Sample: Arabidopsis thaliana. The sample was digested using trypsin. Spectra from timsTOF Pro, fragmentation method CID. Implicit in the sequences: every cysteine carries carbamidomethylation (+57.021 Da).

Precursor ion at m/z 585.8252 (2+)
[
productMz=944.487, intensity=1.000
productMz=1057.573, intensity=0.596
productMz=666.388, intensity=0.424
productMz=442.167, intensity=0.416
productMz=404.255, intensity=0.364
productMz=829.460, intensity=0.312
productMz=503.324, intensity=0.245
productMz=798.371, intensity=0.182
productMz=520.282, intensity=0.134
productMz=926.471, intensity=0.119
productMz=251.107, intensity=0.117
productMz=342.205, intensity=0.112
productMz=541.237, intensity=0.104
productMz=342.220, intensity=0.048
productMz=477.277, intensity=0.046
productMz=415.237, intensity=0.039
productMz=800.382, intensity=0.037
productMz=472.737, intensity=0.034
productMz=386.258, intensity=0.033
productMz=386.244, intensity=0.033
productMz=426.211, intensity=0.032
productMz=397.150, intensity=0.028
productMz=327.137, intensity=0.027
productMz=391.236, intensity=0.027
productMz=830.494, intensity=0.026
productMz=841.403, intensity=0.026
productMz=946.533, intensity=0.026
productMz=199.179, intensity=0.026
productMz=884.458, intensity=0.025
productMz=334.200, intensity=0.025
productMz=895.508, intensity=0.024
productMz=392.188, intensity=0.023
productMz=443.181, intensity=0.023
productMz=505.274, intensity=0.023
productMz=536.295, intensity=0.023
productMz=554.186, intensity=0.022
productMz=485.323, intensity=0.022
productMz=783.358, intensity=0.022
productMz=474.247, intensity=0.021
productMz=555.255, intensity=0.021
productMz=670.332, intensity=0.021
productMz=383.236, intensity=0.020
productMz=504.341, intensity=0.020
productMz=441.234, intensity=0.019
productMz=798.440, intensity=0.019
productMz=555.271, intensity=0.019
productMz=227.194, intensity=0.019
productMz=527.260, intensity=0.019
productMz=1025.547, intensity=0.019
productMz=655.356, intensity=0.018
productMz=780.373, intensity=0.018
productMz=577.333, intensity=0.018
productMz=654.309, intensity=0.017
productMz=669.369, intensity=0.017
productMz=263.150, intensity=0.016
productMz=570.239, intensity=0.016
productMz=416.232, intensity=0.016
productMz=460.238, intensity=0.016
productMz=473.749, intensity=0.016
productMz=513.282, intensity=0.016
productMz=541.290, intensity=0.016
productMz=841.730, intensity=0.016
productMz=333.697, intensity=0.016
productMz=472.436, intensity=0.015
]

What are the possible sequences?
LIDYYVKEK, firm, 99%

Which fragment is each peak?
a2 (199.179) | internal-YY (327.137) | y5++ (333.697) | b3 (342.205) | y3-H2O (386.244) | internal-YVK (391.236) | internal-IDY (392.188) | y3 (404.255) | y6++ (415.237) | internal-DYY (442.167) | y7++ (472.737) | a4 (477.277) | y4-H2O (485.323) | y4 (503.324) | b4 (505.274) | y8-H2O++ (520.282) | internal-DYYV (541.237) | y5 (666.388) | y6 (829.460) | b7 (895.508) | y7-H2O (926.471) | y7 (944.487) | y8 (1057.573)

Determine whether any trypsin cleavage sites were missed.
1, after K7.

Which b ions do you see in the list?
b3, b4 and b7.

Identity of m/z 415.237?
m/z 415.237 is identified as y6++, representing the last 6 residues (YYVKEK), charge 2+.